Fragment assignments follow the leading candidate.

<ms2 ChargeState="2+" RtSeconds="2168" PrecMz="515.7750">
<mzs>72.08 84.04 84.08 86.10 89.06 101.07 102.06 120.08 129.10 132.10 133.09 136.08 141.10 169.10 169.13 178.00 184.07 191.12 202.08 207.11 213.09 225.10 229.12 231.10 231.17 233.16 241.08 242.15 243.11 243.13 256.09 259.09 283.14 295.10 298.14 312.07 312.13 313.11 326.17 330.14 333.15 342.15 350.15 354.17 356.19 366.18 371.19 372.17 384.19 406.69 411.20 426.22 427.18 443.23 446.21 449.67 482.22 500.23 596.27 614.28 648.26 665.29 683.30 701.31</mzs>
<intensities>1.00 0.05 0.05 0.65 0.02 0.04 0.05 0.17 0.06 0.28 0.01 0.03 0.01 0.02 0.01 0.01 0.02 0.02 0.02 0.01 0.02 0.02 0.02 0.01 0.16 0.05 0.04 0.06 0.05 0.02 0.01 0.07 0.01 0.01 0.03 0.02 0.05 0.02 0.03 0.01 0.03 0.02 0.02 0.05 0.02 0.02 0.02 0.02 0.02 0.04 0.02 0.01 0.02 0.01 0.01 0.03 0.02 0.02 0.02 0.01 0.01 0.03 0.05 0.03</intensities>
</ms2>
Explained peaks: 132.10 is y1 +L; 231.17 is y2 +V; 259.09 is b2 +EE; 372.17 is b3 +I; 500.23 is b4 +Q; 614.28 is b5 +N; 701.31 is b6 +S; 241.08 is b2-18; 354.17 is b3-18; 482.22 is b4-18; 596.27 is b5-18; 683.30 is b6-18; 102.06 is a1; 231.10 is a2; 184.07 is internal NS-18; 202.08 is internal NS; 242.15 is internal IQ; 243.11 is internal QN; 243.13 is internal EI; 312.13 is internal QNS-18; 330.14 is internal QNS; 356.19 is internal IQN; 371.19 is internal EIQ; 72.08 is immonium V; 84.04 is immonium E-18; 86.10 is immonium L/I; 101.07 is immonium Q
Leading candidate: EEIQNSVVL 0.99
Mods: none
Molecular formula: C44H75N11O17
Precursor error: +1.2 ppm
Cleavages seen: 7 of 8
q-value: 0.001
Source protein: Zinc finger FYVE domain-containing protein 16 (ZFYVE16, Q7Z3T8)
Protein positions: 415-423
Organism: Homo sapiens
Order taken from the database: none

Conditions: Sample source (organism): Homo sapiens. Conditions of this sample: material: kidney tumour tissue; clinical group: renal cell carcinoma; extract: HLA class I immunopeptides (W6/32 immunoprecipitation); fraction: 3. There was no protease digestion in this experiment. Instrument used: Q Exactive HF.